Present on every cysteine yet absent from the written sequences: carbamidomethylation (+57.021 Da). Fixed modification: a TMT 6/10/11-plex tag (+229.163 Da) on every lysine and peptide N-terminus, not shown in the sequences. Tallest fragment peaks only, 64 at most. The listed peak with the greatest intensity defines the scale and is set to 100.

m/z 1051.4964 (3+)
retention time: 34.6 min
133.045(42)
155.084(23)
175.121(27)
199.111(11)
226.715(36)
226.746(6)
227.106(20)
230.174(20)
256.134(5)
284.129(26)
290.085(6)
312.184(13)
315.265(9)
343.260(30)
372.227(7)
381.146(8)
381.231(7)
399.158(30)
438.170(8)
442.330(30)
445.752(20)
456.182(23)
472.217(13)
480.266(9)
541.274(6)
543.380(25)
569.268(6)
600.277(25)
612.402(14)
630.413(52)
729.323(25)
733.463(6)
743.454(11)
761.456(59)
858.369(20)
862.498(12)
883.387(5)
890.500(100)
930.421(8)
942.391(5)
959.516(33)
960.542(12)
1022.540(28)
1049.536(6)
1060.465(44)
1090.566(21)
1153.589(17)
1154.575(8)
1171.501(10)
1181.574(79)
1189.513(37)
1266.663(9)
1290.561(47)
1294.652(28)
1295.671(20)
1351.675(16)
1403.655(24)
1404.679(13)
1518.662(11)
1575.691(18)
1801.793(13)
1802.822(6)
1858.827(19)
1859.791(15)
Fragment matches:
175.121	y1
312.184	y2
472.217	y3
600.277	y4
729.323	y5
858.369	y6
1060.465	y8
1189.513	y9
1290.561	y10
1403.655	y11
1518.662	y12
1575.691	y13
1801.793	y15
1858.827	y16
343.260	b1
442.330	b2
543.380	b3
630.413	b4
761.456	b5
890.500	b6
1181.574	b8
1294.652	b9
1351.675	b10
942.391	y7-17
1171.501	y9-18
612.402	b4-18
315.265	a1
733.463	a5
862.498	a6
1153.589	a8
1266.663	a9
155.084	internal GP
199.111	internal PE-28
227.106	internal PE
284.129	internal GPE
290.085	internal EC
399.158	internal PEGD
133.045	immonium C(cam)
230.174	cleaved tag
1154.575	a8 M+1
1295.671	b9 M+1
1404.679	y11 M+1
1802.822	y15 M+1
Likeliest peptide: IVTSMECMIGPEGDLTETTEEQCHR
Confidence: secure, 99%
Modifications: only the fixed ones | Calculated monoisotopic mass: 3151.4133 Da | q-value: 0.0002 | Measured neutral mass: 3151.467 Da

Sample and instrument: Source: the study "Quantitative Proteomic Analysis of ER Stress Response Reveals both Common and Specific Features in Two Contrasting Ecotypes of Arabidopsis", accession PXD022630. Sample origin: Arabidopsis thaliana. Sample conditions: material: whole seedlings. The protease used was trypsin. MS instrument: Q Exactive | fragmentation: HCD.